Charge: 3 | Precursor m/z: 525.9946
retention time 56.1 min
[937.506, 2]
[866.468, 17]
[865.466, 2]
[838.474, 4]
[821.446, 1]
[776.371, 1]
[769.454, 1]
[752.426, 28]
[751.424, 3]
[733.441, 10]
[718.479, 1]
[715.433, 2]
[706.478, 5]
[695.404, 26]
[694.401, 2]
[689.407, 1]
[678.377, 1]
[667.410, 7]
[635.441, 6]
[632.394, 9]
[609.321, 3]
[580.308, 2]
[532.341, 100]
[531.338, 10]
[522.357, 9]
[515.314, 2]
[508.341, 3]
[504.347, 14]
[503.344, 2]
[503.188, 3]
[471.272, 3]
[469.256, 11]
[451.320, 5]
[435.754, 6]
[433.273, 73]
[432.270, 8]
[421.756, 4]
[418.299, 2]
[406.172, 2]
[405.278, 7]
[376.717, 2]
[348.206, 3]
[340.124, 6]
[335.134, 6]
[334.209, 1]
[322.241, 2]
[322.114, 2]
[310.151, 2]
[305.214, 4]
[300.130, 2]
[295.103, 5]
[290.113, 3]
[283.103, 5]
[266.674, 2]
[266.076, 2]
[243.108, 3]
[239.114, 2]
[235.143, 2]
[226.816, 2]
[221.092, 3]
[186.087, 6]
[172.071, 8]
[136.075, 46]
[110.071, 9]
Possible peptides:
  (tmtpro)-LVDTHAIAK(tmtpro) [90%]
PTMs: a TMTpro tag on the N-terminus and a TMTpro tag on K9; Elemental formula: C59[13C]14H124N14[15N]4O19; Precursor mass error: -1.4 ppm; Cleavages seen: 7 of 8; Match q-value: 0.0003; Precursor neutral mass: 1574.962 Da; Residues the ladder does not order: V2-D3
Peaks accounted for:
451.320  y1
522.357  y2
635.441  y3
706.478  y4
418.299  b1
632.394  b3
733.441  b4
435.754  b5^2+
471.272  b6^2+
504.347  y2-18
715.433  b4-18
110.071  imm H
305.214  cleaved tag

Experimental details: Proteins were subjected to digestion with trypsin. Acquisition was done on Orbitrap Fusion Lumos.